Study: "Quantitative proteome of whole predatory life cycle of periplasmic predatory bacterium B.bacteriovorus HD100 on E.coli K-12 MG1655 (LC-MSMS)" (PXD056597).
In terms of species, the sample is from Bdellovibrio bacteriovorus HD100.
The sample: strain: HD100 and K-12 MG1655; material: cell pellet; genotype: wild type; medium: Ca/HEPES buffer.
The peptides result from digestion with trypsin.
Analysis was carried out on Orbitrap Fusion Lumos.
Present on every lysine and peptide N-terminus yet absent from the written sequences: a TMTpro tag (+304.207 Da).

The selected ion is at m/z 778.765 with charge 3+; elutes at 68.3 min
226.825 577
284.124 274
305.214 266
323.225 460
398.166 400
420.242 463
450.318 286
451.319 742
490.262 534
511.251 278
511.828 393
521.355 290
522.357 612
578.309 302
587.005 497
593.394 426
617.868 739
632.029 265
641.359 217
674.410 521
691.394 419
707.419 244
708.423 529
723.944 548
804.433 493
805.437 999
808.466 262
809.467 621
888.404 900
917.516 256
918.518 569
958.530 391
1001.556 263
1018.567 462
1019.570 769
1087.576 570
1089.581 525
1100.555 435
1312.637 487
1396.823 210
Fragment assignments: {"internal PGE": 284.124, "whole tag": 305.214, "b1": 420.242, "y4": 490.262, "b4(2+)": 511.828, "b6(2+)": 617.868, "b7(2+)": 674.410, "b8(2+)": 723.944, "y8": 888.404, "y10": 1100.555, "y12": 1312.637}
Assignment: DGKLPDLVPGEDVTDR
Assignment confidence: 0.90
PTMs: only the fixed ones; Chemical formula: C89[13C]14H170N22[15N]4O34; Calculated monoisotopic mass: 2333.2724 Da; Share of listed intensity explained: 30%; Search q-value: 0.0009; Protein match: Pyruvate dehydrogenase E1 component (ace, Q6MQR6); Organism: Bdellovibrio bacteriovorus; Order taken from the database: G2-L4, P5-D6, P9-D12, V13-R16